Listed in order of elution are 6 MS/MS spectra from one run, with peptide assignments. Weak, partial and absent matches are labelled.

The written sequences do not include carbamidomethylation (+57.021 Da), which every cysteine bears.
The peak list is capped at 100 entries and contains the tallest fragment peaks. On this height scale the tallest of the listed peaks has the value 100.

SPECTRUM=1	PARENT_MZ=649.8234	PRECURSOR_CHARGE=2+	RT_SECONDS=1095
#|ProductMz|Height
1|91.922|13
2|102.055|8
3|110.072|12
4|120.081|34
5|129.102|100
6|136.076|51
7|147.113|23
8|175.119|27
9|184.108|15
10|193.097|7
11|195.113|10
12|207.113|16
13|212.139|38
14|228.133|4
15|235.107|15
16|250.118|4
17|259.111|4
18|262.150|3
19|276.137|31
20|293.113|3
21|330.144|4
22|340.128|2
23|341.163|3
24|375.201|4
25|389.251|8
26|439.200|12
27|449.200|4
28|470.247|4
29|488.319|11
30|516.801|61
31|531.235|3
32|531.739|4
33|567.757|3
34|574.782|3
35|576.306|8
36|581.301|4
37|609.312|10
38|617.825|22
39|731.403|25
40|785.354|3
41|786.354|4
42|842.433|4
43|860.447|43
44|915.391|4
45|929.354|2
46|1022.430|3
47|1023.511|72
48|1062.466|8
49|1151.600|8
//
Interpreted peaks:
102.055,imm E
136.076,imm Y
175.119,y1
212.139,b2-CH4SO
259.111,b2-NH3
276.137,b2
375.201,b3-CH4SO
389.251,y3
439.200,b3
488.319,y4
576.306,y9 2+
617.825,prec-CH4SO 2+
731.403,y6
842.433,y7-H2O
860.447,y7
1023.511,y8
1151.600,y9
Top candidate: M[Oxidation]KYENEVTLR
Assignment confidence: probable, 95%
Runners-up: none found

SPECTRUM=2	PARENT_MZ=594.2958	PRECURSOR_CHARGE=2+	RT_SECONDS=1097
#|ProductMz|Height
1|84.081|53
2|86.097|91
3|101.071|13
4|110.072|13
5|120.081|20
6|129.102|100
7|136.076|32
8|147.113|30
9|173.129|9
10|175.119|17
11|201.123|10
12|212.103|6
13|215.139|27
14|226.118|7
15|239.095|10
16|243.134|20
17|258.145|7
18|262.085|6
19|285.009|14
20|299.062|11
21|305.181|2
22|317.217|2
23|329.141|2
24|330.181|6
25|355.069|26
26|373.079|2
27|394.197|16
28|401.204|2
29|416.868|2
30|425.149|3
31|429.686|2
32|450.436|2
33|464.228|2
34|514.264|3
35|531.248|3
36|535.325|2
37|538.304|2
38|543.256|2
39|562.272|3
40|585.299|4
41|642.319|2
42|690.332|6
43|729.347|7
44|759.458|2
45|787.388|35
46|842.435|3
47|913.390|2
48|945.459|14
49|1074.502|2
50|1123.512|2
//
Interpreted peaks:
86.097,imm L/I
101.071,imm Q
175.119,y1
215.139,a2
243.134,b2
394.197,y6 2+
401.204,b4
464.228,y8-H2O 2+
562.272,y4
690.332,y5
787.388,y6
945.459,y8
1074.502,y9
Top candidate: LEGTPQCNLR
Assignment confidence: probable, 90%
Runners-up: none found

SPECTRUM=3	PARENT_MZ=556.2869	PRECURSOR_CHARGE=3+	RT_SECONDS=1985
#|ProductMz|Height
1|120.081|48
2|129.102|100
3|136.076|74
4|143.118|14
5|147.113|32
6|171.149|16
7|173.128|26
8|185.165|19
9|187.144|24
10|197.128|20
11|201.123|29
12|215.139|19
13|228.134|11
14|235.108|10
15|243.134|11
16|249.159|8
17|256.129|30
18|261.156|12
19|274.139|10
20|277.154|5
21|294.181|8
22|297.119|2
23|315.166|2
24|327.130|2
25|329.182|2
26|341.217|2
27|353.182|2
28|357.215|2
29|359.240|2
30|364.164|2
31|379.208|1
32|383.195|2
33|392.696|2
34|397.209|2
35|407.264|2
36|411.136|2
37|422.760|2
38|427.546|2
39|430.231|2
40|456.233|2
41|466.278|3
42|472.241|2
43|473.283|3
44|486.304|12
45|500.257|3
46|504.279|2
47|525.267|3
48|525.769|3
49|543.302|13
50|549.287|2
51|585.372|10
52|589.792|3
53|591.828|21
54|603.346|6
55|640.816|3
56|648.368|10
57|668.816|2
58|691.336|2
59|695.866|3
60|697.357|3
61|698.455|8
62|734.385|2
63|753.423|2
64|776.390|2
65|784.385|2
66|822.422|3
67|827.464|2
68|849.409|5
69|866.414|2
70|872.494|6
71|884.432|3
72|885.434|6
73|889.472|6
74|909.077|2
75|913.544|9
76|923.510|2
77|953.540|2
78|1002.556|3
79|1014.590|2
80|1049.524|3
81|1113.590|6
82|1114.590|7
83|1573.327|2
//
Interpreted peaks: none
Top candidate: unidentified

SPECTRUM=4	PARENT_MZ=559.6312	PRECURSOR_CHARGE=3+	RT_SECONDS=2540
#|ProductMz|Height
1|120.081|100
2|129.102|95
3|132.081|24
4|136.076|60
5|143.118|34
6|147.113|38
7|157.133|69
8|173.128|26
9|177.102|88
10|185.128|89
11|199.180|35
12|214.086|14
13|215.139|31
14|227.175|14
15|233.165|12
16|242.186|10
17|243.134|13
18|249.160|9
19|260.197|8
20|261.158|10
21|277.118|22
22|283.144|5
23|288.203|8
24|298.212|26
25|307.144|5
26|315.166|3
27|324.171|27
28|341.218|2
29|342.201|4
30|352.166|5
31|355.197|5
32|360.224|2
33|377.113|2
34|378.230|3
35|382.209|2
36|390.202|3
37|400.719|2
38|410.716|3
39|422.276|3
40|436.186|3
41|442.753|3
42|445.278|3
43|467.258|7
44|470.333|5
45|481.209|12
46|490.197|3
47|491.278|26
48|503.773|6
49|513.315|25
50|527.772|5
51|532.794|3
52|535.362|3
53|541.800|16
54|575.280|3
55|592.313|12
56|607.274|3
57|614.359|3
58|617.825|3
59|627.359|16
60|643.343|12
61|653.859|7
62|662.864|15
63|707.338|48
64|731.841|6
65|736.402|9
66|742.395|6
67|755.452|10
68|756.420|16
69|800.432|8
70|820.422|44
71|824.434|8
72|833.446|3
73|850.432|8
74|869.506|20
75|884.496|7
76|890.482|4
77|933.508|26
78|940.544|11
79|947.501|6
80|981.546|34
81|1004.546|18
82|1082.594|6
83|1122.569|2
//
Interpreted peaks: none
Top candidate: no reliable match

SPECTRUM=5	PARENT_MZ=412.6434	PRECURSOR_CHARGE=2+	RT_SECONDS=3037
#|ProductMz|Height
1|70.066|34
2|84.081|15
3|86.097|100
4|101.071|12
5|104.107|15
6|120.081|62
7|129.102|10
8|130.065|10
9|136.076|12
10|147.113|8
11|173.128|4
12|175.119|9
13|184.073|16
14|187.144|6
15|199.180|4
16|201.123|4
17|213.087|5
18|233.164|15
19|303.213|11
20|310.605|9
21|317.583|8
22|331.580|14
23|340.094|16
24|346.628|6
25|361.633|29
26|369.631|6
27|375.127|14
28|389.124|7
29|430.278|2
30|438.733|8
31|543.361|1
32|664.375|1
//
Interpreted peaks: none
Top candidate: no reliable match

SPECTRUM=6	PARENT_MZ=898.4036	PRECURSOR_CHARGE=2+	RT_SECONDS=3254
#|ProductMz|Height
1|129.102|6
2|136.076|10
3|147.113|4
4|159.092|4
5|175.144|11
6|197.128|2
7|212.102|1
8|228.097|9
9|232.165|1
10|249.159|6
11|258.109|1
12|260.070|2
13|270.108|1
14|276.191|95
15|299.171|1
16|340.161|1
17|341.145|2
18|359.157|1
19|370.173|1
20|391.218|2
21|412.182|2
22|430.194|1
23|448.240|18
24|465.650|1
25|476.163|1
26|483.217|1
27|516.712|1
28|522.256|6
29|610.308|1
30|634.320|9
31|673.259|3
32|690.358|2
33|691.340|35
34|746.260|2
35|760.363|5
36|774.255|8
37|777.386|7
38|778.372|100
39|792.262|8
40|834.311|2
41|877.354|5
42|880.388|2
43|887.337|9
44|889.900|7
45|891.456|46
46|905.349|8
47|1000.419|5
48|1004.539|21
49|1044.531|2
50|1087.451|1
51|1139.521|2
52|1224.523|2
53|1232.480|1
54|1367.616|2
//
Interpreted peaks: none
Top candidate: none found

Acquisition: The sample under study is from Capra hircus. Proteins were subjected to digestion with trypsin. Mass spectrometer used: Q Exactive HF.